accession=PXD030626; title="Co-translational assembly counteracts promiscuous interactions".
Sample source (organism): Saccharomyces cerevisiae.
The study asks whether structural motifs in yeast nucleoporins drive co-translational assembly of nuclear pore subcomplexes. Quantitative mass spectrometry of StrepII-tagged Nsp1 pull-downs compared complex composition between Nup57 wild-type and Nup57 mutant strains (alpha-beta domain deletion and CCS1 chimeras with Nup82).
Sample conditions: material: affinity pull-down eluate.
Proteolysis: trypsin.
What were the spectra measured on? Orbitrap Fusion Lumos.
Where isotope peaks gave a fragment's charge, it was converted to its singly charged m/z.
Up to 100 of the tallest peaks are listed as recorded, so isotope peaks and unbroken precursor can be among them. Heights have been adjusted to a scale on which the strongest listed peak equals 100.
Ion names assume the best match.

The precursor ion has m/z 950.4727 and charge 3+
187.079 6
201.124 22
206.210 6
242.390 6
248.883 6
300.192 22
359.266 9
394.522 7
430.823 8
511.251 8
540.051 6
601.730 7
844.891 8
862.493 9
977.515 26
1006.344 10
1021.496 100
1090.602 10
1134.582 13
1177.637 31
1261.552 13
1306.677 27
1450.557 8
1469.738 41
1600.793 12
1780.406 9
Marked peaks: 1021.496 = y9+, 511.251 = y9++, 1134.582 = y10+, 1261.552 = b10+, 1469.738 = b12-H2O+, 201.124 = internal LS
Putative peptide: QWQETLSQMELLDLLPFSDELSAR
Posterior probability: 60%
Precursor neutral mass: 2848.396 Da